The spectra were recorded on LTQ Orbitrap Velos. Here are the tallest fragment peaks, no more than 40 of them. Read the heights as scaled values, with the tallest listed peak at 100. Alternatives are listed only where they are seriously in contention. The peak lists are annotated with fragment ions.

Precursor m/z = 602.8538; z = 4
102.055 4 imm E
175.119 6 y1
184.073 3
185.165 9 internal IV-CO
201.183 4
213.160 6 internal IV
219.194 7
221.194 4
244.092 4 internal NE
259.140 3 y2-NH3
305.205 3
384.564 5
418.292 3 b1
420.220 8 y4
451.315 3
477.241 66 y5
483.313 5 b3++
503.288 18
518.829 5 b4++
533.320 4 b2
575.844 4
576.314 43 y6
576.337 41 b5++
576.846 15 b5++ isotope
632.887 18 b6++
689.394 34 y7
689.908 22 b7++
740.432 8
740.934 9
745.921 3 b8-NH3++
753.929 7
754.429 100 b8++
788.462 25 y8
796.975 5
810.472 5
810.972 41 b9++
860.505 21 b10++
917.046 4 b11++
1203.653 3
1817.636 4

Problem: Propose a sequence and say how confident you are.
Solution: [+304.2054]-LDK[+304.2054]ADINEIVLVGGSTR, high, 99%

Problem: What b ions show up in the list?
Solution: b1, b2, b3, b4, b5, b6, b7, b8, b9, b10 and b11.

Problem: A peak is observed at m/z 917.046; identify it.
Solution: Identity of m/z 917.046: b11++ - the first 11 residues (LDKADINEIVL), charge 2+.

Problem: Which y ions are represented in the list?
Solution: y1, y4, y5, y6, y7 and y8.